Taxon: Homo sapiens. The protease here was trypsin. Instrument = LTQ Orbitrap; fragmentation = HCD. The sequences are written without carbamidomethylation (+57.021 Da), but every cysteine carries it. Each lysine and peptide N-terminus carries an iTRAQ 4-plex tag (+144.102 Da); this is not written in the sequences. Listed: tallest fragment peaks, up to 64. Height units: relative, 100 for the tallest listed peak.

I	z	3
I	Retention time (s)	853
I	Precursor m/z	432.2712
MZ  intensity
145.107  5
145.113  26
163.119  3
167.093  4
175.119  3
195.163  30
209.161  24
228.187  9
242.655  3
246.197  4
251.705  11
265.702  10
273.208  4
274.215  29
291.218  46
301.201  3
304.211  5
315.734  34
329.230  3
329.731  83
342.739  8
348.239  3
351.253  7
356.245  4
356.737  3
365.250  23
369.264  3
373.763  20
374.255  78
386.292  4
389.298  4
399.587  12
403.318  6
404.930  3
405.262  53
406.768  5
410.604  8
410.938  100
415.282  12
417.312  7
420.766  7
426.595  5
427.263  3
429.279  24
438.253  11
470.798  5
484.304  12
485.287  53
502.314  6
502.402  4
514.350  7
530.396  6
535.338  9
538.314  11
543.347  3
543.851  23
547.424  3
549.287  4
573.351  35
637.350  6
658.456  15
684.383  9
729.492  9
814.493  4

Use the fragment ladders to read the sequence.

Precursor at m/z 432.2712 and 3+, hence neutral mass 1293.792 Da.

y ions read from the C-terminal end; the starting point is water plus a proton (19.018):
y1 291.218: +272.200 = K(+144.10)
y2 438.253: +147.035 = M(+15.99)
y4 637.350: +199.097 = a mass that would fit A + Q
How far from the last y ion to MH+? 657.45 = an open gap

b series read N-terminus first; origin at a proton (1.007):
b1 417.312: +416.305 = K(+144.10) with the terminal +144.10
b2 530.396: +113.084 = L/I
b3 658.456: +128.060 = Q
b4 729.492: +71.036 = A
Difference between MH+ less water and the last b ion: 547.30 = an open gap

Between the cleavages of b 729.492 and y 438.253, by the precursor mass: 128.06 = Q

The peptide KLQAQM(ox)K is the match, with a theoretical mass of 1293.780 Da. Telling L from I takes more than these masses.

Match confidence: good
Peak identities: prec-CH4SO 3+ 410.938, b3 2+ 329.731, y2-CH4SO 374.255, y1 291.218, y4-CH4SO 573.351, b1 2+ 209.161, b5 2+ 429.279, b4 2+ 365.250, b3 658.456, y2 438.253, b2 2+ 265.702, b4 729.492, b5-NH3 2+ 420.766, b1 417.312, y3-CH4SO 502.314, b2 530.396, y4 637.350, prec-NH3 3+ 426.595, b4-H2O 2+ 356.245, a2 502.402, y3-NH3 549.287, y6-CH4SO 814.493, y1-H2O 273.208, b4-NH3 2+ 356.737